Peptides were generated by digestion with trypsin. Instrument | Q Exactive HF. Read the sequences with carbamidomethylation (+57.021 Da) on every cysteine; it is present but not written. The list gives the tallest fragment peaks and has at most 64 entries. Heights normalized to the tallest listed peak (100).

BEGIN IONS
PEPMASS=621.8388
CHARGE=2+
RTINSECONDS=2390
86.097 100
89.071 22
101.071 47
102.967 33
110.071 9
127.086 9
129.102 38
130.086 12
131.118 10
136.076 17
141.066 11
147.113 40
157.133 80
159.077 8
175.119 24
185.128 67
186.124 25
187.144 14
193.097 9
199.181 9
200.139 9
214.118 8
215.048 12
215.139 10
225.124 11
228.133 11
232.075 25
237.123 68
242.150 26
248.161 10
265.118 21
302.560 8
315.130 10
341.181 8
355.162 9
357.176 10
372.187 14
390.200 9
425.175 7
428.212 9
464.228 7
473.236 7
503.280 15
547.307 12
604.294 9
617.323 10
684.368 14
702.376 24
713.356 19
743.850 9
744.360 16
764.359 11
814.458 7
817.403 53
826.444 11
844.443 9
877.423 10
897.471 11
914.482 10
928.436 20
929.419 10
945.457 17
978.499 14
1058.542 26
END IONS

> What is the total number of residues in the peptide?
Its length is 11 residues.

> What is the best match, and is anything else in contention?
AILQDAQLQDK
Probability correct: 0.99

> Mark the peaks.
y1 (147.11); y3 (390.20); y4 (503.28); y6 (702.38); y7 (817.40); y8 (945.46); y8^2+ (473.24); y9 (1058.54); b2 (185.13); y1-H2O (129.10); y1-NH3 (130.09); y3-H2O (372.19); y6-H2O (684.37); y8-NH3 (928.44); y8-H2O^2+ (464.23); a2 (157.13); LQ internal (242.15); QDA internal (315.13); LQD internal (357.18); LQDA internal (428.21); immonium L/I (86.10); immonium Q (101.07)